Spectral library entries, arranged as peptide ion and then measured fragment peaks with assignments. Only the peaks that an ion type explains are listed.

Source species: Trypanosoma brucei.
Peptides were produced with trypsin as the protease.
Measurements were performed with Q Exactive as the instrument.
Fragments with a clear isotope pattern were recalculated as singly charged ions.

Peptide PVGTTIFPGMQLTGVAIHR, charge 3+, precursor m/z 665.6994
101.072 -- 13 <Q immonium>
104.053 -- 20 <M immonium>
110.072 -- 7 <H immonium>
120.081 -- 18 <F immonium>
155.082 -- 13 <int PG>
169.134 -- 43 <a2>
175.119 -- 22 <y1>
197.129 -- 21 <b2>
215.139 -- 13 <int TI>
254.150 -- 9 <b3>
312.179 -- 10 <y2>
337.187 -- 8 <b4-H2O>
355.198 -- 15 <b4>
414.181 -- 25 <int PGMQ>
425.261 -- 10 <y3>
438.236 -- 9 <b5-H2O>
456.245 -- 8 <b5>
496.300 -- 30 <y4>
551.319 -- 14 <b6-H2O>
569.329 -- 18 <b6>
595.367 -- 9 <y5>
652.389 -- 66 <y6>
698.385 -- 15 <b7-H2O>
716.398 -- 22 <b7>
753.436 -- 100 <y7>
852.454 -- 7 <b9-H2O>
866.521 -- 51 <y8>
870.473 -- 33 <b9>
994.582 -- 15 <y9>
1129.565 -- 10 <b11>
1261.672 -- 10 <y12-H2O>
1279.694 -- 66 <y12>
1426.756 -- 27 <y13>
Conf.: very high